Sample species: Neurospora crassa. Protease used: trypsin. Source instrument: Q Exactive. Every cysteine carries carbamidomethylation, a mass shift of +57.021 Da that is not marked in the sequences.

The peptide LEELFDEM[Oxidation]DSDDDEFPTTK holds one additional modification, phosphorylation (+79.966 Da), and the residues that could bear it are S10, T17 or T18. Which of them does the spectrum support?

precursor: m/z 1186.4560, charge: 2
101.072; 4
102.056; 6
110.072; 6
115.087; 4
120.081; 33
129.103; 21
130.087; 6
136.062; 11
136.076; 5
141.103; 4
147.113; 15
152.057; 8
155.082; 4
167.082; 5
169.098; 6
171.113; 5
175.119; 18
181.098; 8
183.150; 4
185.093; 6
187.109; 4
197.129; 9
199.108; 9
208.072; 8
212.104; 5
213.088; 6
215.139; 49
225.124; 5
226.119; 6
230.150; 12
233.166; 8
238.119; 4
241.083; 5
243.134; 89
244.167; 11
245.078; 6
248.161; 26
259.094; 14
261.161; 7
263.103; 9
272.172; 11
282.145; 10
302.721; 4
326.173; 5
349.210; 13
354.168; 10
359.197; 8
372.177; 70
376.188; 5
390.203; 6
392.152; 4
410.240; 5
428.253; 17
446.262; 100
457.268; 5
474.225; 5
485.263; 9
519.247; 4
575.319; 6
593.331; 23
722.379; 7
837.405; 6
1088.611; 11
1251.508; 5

The site is S10, and the peptide is written LEELFDEM[Oxidation]DS[Phospho]DDDEFPTTK. A modification at S10 accounts for y3 at 349.210, y4 at 446.262 and y5 at 593.331, whereas one at T17 does not. y2 at 248.161, y4 at 446.262 and y5 at 593.331 can be explained by S10 but not by T18.

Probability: 99%
Fragment annotation: {"102.06": "immonium E", "120.08": "immonium F", "129.10": "y1-H2O", "130.09": "y1-NH3", "147.11": "y1", "171.11": "int. PT-CO", "181.10": "int. PT-H2O", "199.11": "int. PT", "215.14": "a2", "225.12": "b2-H2O", "230.15": "y2-H2O", "233.17": "int. LF-CO", "241.08": "int. EE-H2O", "243.13": "b2", "245.08": "int. DE", "248.16": "y2", "259.09": "int. EE", "261.16": "int. LF", "263.10": "int. FD", "349.21": "y3", "354.17": "b3-H2O", "372.18": "b3", "376.19": "int. LFD", "390.20": "int. ELF", "428.25": "y4-H2O", "446.26": "y4", "457.27": "a4", "485.26": "b4", "519.25": "int. EELF", "575.32": "y5-H2O", "593.33": "y5", "722.38": "y6", "837.41": "y7", "1251.51": "y11-H3PO4"}